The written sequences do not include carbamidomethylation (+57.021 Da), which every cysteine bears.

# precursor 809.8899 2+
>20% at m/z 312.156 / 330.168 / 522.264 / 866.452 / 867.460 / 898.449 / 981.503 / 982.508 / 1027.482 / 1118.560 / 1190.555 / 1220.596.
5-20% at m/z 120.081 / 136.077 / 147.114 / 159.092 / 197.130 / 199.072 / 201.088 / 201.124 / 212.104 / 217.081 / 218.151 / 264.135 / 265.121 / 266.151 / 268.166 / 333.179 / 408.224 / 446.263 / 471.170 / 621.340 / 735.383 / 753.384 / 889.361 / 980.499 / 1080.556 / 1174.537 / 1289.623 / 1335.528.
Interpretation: ESLVYEYNVNNFK
Confidence: confident
Molecular formula: C74H107N17O24
Calculated monoisotopic mass: 1617.7675 Da
Intensity explained: 48%
Taxon: Trichoplusia ni
Cleavage: one end was not made by the enzyme
Order taken from the database: E1-S2, N11-F12
Peak identities: 120.081 is imm(F) | 136.077 is imm(Y) | 147.114 is y1 | 199.072 is b2-H2O | 201.124 is int SL | 217.081 is b2 | 312.156 is b3-H2O | 330.168 is b3 | 408.224 is y3 | 522.264 is y4 | 621.340 is y5 | 735.383 is y6 | 898.449 is y7 | 1027.482 is y8 | 1190.555 is y9 | 1289.623 is y10

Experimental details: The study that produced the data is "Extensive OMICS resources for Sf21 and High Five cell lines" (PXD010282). Organisms in this study: Spodoptera frugiperda and Trichoplusia ni. Recorded for this sample: strain: High Five; material: cells; extract: tryptic peptides, high pH reversed-phase prefractionated; method: MaxQuant Andromeda peak list, HCD FTMS. For digestion, trypsin was used. Processing: isotope clusters collapsed and converted to charge 1; other peaks left as measured.